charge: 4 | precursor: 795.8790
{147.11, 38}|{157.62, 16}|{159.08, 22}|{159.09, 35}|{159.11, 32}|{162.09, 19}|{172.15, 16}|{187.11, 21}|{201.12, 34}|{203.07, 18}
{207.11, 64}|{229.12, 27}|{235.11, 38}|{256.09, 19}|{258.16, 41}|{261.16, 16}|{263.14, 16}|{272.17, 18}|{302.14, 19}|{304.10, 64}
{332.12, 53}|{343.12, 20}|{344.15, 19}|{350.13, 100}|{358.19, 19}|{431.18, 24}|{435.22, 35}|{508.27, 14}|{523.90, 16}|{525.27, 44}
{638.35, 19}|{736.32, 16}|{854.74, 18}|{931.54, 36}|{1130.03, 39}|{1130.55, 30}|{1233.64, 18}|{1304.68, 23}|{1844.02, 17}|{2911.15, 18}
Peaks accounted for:
ion	m/z
y1 +K	147.11
y4 +YQS	525.27
y4(2+)	263.14
y5 +L	638.35
y19(2+)	1130.03
b2 +FS	235.11
b3 +D	350.13
b7	736.32
b3-H2O	332.12
a2	207.11
internal SVD	302.14
internal DLD	344.15
internal SDLD	431.18
Proposed sequence: FSDLDSASVDSDMYDLPKKEDALLYQSK, 90%
Modified residues: none
Matched intensity: 43%
Bonds covered: 7 of 27
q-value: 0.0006
Protein match: EMD protein (EMD, Q3SX08)
Taxon: Bos taurus
Observed mass: 3179.487 Da

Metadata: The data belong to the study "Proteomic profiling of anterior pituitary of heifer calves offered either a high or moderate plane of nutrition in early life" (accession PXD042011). Material from Bos taurus was analysed. The sample: material: anterior pituitary; time: 21 weeks of age. Cleavage enzyme: trypsin. Precursors were fragmented using HCD; instrument: Q Exactive HF.